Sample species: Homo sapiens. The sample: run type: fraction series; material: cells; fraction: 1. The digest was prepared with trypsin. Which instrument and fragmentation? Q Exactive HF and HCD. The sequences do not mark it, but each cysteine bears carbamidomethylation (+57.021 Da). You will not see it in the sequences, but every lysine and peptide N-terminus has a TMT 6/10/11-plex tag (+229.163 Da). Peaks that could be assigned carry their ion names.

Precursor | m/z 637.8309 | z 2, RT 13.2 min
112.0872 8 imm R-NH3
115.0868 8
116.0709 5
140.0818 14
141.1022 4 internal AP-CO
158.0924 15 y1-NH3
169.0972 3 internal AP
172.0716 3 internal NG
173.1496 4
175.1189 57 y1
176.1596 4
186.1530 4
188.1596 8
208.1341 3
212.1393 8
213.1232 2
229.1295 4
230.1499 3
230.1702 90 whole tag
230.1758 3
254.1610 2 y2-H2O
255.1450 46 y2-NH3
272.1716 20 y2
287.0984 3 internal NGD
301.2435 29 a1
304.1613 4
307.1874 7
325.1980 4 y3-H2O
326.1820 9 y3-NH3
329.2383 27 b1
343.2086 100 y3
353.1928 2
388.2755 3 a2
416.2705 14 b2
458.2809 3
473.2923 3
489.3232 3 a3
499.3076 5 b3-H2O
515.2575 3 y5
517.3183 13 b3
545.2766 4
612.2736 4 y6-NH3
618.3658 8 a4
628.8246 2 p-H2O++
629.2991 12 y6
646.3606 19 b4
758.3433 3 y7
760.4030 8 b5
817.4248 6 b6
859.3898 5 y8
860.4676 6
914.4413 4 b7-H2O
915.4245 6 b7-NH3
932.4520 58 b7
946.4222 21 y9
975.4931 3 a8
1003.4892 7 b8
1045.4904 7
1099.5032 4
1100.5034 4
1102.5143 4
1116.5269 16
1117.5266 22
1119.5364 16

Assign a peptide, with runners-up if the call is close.
VSTENGDAPR
How sure: very strong

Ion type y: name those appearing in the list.
y1, y2, y3, y5, y6, y7, y8 and y9.

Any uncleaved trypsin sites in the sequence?
None present.